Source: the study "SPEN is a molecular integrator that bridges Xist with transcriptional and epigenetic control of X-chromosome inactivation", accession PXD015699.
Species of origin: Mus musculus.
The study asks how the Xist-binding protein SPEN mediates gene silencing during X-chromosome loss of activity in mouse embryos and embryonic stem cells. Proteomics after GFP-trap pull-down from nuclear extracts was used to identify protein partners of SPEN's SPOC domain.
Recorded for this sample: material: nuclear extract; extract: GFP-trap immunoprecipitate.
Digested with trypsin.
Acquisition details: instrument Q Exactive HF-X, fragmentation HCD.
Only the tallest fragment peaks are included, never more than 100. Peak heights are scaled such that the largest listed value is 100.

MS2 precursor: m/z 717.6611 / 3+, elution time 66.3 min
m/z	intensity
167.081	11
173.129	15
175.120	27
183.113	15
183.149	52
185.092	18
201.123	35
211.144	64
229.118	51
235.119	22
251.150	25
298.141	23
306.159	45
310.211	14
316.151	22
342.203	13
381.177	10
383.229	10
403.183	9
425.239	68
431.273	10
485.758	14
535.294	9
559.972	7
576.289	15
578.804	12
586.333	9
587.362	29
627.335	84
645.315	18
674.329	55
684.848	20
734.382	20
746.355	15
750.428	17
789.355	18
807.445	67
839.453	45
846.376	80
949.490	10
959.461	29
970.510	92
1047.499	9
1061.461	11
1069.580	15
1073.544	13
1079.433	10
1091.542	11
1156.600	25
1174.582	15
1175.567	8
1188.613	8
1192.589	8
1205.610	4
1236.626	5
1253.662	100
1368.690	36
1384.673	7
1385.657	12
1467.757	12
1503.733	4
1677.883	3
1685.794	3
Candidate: TTEAMGTGSGEGLLGDGPVDMR
Confidence: 90%
PTMs: none; Bonds covered: 8 of 21; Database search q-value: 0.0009; Protein match: Transcriptional repressor p66 alpha (Gatad2a, Q8CHY6); Species: Mus musculus
What each peak is: y1 = 175.120, b2-H2O = 185.092, y2 = 306.159, b4 = 403.183, y6 = 674.329, y7 = 789.355, y8 = 846.376, y9 = 959.461, b12 = 1079.433
Probably co-isolated: IDSIPHLNNSTPLVDPSVYGYGVQKR (4+), giving b2 = 229.118, b3 = 316.151, y3 = 431.273, y5 = 587.362, y6 = 750.428, y7 = 807.445, y8 = 970.510, y9 = 1069.580, b10 = 1091.542, b11 = 1192.589, y11 = 1253.662, y12 = 1368.690, y13 = 1467.757